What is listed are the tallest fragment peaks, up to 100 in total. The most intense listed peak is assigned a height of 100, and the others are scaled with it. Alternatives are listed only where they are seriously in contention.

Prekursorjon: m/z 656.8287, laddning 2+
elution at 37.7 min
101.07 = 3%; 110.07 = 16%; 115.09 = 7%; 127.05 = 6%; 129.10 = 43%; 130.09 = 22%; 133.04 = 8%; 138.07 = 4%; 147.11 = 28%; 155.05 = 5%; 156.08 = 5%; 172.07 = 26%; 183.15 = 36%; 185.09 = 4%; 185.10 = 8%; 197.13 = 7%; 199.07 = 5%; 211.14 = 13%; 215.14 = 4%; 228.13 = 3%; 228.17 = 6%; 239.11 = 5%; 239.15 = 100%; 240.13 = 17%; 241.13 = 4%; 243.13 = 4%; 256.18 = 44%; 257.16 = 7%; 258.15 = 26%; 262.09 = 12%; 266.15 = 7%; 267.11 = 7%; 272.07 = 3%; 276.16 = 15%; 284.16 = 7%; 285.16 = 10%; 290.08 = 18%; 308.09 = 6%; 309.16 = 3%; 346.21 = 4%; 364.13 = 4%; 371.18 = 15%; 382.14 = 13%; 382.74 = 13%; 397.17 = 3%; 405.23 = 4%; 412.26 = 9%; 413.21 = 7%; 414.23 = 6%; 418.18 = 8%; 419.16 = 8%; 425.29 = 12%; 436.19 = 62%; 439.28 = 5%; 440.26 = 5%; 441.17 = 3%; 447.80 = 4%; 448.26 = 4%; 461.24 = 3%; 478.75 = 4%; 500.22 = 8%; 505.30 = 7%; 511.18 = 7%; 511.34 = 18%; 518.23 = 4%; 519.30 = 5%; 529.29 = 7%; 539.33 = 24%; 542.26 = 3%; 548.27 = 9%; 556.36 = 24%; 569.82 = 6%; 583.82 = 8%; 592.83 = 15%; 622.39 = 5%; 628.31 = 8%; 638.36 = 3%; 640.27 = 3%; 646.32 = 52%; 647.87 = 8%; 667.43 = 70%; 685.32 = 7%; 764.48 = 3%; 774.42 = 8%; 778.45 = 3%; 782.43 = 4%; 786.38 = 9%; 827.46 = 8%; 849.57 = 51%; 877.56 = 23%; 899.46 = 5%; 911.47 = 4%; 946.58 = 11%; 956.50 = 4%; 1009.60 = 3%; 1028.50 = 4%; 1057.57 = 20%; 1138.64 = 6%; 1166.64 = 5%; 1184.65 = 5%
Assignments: {"147.11": "y1 +K", "346.21": "y3 +AQ", "461.24": "y4 +D", "548.27": "y5 +S", "685.32": "y6 +H", "786.38": "y7 +T", "899.46": "y8 +I", "1028.50": "y9 +E", "628.31": "y11++ +NI", "172.07": "b2 +GN", "285.16": "b3 +I", "129.10": "y1-H2O", "130.09": "y1-NH3", "258.15": "y2-NH3", "155.05": "b2-NH3", "397.17": "b4-NH3", "257.16": "a3", "101.07": "imm. Q", "110.07": "imm. H"}
Putative peptide: GNIEITHSDAQK
Assignment confidence: 99%
Close rivals: none found
Formula: C54H89N17O21
Mass error: +0.7 ppm
Bonds covered: 10 of 11
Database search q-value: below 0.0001
Observed mass: 1311.643 Da
Probably co-isolated: VRPSVKPIC(+57.02)EK/2 at m/z 656.87, with b2 256.18, y2 276.16, y3 436.19, b4 440.26, b5 539.33, y5 646.32, b6 667.43, b7 764.48, y6 774.42, b8 877.56, y9 1057.57, b10 1166.64

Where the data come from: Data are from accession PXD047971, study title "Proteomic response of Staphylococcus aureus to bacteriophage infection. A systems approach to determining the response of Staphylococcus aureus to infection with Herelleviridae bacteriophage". This sample is of Staphylococcus aureus origin. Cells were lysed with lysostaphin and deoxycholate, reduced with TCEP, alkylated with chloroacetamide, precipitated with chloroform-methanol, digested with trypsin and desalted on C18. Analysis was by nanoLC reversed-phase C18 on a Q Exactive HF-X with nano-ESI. Experimental condition: strain: SA191REV (sequence type 239); material: cells; medium: LB. The peptides result from digestion with trypsin.